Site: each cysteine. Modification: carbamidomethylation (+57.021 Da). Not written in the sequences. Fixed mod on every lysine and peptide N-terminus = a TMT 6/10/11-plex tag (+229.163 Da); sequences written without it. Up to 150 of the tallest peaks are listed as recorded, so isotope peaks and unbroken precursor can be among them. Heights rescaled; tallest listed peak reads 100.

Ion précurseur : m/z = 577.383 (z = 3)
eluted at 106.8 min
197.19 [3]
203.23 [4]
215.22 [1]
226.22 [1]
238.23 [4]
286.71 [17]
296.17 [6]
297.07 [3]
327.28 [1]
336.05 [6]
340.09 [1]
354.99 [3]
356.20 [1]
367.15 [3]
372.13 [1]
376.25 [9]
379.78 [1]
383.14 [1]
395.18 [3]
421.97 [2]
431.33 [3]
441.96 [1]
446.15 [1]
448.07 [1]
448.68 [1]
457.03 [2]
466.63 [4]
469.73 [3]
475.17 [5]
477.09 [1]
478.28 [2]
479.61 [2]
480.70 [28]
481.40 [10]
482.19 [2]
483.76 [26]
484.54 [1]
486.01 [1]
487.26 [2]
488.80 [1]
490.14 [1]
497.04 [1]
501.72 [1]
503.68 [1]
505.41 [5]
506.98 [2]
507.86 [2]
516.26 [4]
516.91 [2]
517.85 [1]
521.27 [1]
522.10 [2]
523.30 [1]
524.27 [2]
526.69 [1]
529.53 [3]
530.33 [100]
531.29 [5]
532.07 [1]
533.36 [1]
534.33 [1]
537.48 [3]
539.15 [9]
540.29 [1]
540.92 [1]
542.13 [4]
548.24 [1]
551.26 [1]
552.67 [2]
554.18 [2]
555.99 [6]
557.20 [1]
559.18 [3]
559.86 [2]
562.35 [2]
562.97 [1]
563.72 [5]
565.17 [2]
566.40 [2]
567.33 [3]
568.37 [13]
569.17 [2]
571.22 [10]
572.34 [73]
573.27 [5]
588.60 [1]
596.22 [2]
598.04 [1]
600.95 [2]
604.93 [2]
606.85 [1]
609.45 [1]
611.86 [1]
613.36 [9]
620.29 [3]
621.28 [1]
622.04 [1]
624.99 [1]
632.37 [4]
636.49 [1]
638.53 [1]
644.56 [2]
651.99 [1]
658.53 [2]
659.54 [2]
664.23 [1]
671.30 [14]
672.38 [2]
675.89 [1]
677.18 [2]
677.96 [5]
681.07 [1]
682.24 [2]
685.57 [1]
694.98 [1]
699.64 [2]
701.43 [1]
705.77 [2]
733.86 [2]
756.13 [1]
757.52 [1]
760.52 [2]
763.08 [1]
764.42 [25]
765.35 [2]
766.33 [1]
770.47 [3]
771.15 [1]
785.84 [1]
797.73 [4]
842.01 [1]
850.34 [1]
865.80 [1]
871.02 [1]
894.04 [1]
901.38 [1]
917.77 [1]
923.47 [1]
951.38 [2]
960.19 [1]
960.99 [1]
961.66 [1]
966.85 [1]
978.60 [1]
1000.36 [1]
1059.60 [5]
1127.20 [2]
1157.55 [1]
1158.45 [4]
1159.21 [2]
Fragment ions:
376.25  y1
572.34  y3
286.71  y3 2+
671.30  y4
770.47  y5
483.76  y7 2+
764.42  b5
431.33  b6 2+
480.70  b7 2+
1059.60  b8
530.33  b8 2+
677.96  b11 2+
573.27  y3 iso1
672.38  y4 iso1
765.35  b5 iso1
What it could be:
#1 VPIPQPVVVPVK	very high
Mods: only the fixed ones; Monoisotopic mass: 1729.1272 Da; Share of listed intensity explained: 52%; Bond coverage: 6 of 11; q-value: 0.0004; Protein's organism: Mus musculus; Observed mass: 1729.127 Da; Residues whose order the peaks leave open: V1-Q5, P10-V11

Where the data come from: The sample derives from Mus musculus. The peptides result from digestion with trypsin. Fragmentation type: CID. Fragment m/z values are accurate only to about 0.5.